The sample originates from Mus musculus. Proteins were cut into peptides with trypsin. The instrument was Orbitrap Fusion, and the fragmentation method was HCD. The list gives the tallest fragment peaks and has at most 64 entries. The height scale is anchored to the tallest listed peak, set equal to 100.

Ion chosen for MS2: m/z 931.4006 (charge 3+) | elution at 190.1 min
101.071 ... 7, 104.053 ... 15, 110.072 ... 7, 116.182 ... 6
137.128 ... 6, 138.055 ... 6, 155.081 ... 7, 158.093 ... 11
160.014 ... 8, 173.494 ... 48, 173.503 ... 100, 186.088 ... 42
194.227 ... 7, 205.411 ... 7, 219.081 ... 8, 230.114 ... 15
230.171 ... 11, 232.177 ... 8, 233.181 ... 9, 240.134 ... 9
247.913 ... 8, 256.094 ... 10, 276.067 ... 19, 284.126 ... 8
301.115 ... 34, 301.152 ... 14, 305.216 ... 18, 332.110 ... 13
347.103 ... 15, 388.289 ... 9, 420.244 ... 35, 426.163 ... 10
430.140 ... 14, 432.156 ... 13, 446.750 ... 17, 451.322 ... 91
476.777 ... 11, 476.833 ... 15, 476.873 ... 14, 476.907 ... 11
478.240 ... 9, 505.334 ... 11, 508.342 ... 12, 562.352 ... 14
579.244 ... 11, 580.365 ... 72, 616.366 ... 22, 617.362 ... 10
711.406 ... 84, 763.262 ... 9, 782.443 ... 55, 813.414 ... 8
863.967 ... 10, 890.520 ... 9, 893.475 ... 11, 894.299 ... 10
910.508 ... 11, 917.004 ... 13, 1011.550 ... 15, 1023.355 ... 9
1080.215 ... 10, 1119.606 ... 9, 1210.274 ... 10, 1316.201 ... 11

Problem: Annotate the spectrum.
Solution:
101.071  immonium Q
104.053  immonium M
158.093  a(2)+
186.088  b(2)+
219.081  int MS
230.114  int TQ
276.067  int DC[+57.0215]
301.115  b(3)+
301.152  int ATQ
305.216  whole tag
332.110  int SED
347.103  int DC[+57.0215]A
432.156  b(4)+
446.750  y(5)-H2O++
451.322  y(1)+
562.352  y(2)-H2O+
580.365  y(2)+
711.406  y(3)+
763.262  b(7)+
782.443  y(4)+
893.475  y(5)-NH3+
894.299  b(8)+
910.508  y(5)+
1011.550  y(6)+

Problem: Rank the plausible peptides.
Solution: NADMSEDMQQDAVDC[+57.0215]ATQAMEK[+304.2071]
Match confidence: 99%

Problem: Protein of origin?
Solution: Dynein light chain 2, cytoplasmic (Dynll2, Q9D0M5), residues 10 to 31.

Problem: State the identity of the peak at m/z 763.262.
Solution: The ion at m/z 763.262 is b(7)+, corresponding to the first 7 residues (NADMSED), charge 1+.